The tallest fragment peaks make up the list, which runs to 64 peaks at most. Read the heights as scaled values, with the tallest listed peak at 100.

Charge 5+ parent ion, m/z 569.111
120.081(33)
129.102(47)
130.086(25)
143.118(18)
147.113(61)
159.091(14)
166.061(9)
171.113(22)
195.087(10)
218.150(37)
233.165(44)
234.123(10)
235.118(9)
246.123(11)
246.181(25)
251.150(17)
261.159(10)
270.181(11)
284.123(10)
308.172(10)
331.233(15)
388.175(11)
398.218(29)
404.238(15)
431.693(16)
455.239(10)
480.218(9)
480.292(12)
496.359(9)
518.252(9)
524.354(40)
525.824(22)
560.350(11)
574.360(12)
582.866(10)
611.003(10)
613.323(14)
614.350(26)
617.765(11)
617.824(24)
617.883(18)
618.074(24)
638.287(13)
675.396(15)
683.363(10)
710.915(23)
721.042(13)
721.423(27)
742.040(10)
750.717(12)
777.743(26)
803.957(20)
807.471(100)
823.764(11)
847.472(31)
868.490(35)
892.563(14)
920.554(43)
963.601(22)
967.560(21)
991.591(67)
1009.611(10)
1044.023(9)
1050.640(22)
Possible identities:
1) IFLHGLGDTGHSWADALSTIRLPHVK, 99%
Modified residues: none
Calculated mass: 2840.5086 Da
Cleavages seen: 14 of 25
From protein: Acyl-protein thioesterase 2 (LYPLA2, O95372)
Position in protein: 28-53
Taxon: Homo sapiens
Precursor neutral mass: 2840.519 Da
Peak assignments:
120.081(33) (Imm-F)
129.102(47) (y1-H2O+)
130.086(25) (y1-NH3+)
143.118(18) (none)
147.113(61) (y1+)
159.091(14) (Imm-W)
166.061(9) (none)
171.113(22) (none)
195.087(10) (none)
218.150(37) (none)
233.165(44) (a2+)
234.123(10) (none)
235.118(9) (none)
246.123(11) (none)
246.181(25) (y2+)
251.150(17) (none)
261.159(10) (b2+)
270.181(11) (none)
284.123(10) (none)
308.172(10) (internal-LHG)
331.233(15) (none)
388.175(11) (none)
398.218(29) (internal-FLH)
404.238(15) (none)
431.693(16) (none)
455.239(10) (internal-FLHG)
480.218(9) (none)
480.292(12) (y4+)
496.359(9) (none)
518.252(9) (none)
524.354(40) (none)
525.824(22) (y9++)
560.350(11) (none)
574.360(12) (none)
582.866(10) (none)
611.003(10) (y16+++)
613.323(14) (none)
614.350(26) (none)
617.765(11) (none)
617.824(24) (none)
617.883(18) (y11++)
618.074(24) (none)
638.287(13) (none)
675.396(15) (y12++)
683.363(10) (none)
710.915(23) (y13++)
721.042(13) (y20+++)
721.423(27) (none)
742.040(10) (none)
750.717(12) (none)
777.743(26) (y22+++)
803.957(20) (y14++)
807.471(100) (none)
823.764(11) (none)
847.472(31) (y15++)
868.490(35) (none)
892.563(14) (none)
920.554(43) (none)
963.601(22) (y8+)
967.560(21) (none)
991.591(67) (none)
1009.611(10) (none)
1044.023(9) (none)
1050.640(22) (y9+)

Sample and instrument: The sample originates from Homo sapiens. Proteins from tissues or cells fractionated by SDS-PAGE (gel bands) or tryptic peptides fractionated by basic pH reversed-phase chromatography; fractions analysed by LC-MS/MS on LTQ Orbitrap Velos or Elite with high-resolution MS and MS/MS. Conditions of this sample: clinical group: histologically normal; time: adult; material: natural killer cells; extract: basic reversed-phase peptide fractionation; method: basic reversed-phase fractionation, LTQ Orbitrap Elite; fraction: 15. For these spectra the fragmentation method was HCD.